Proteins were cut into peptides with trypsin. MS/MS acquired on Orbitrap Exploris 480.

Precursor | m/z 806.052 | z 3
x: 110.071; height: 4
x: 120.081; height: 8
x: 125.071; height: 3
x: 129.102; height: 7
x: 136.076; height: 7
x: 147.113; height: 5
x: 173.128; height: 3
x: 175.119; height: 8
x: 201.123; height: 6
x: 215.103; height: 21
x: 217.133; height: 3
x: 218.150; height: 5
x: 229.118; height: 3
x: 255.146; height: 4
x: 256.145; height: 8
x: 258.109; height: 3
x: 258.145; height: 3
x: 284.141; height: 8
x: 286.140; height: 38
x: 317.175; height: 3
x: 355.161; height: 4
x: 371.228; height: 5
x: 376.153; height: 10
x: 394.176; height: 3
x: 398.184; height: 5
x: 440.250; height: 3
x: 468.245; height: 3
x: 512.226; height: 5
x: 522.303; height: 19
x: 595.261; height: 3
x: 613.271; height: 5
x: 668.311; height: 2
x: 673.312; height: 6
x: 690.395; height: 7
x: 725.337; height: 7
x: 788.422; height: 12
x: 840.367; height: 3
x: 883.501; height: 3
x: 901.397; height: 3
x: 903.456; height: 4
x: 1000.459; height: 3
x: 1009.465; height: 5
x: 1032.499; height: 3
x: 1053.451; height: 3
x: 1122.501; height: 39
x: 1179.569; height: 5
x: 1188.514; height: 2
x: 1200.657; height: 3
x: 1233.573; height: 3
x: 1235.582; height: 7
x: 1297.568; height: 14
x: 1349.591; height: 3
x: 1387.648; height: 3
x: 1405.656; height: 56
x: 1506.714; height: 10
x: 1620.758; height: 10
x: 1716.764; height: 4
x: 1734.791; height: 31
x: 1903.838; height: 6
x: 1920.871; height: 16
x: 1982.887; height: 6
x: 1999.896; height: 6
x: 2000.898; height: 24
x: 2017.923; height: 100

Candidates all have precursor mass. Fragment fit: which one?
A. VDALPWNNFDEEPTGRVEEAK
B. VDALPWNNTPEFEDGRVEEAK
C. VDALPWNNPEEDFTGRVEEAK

Answer: B
The b and y ions that match come to 11 for A, 15 for B and 11 for C.

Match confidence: 99%
Peak labels:
* 147.113 = y1
* 218.150 = y2
* 788.422 = y7
* 903.456 = y8
* 1032.499 = y9
* 1179.569 = y10
* 1405.656 = y12
* 1506.714 = y13
* 1620.758 = y14
* 1734.791 = y15
* 1920.871 = y16
* 2017.923 = y17
* 1009.465 = y17^2
* 215.103 = b2
* 286.140 = b3
* 129.102 = y1-H2O
* 201.123 = y2-NH3
* 1387.648 = y12-H2O
* 1903.838 = y16-NH3
* 2000.898 = y17-NH3
* 1000.459 = y17-H2O^2
* 258.145 = a3
* 229.118 = VE internal
* 256.145 = PW-CO internal
* 284.141 = PW internal
* 398.184 = PWN internal
* 512.226 = PWNN internal
* 613.271 = PWNNT internal
* 120.081 = Imm-F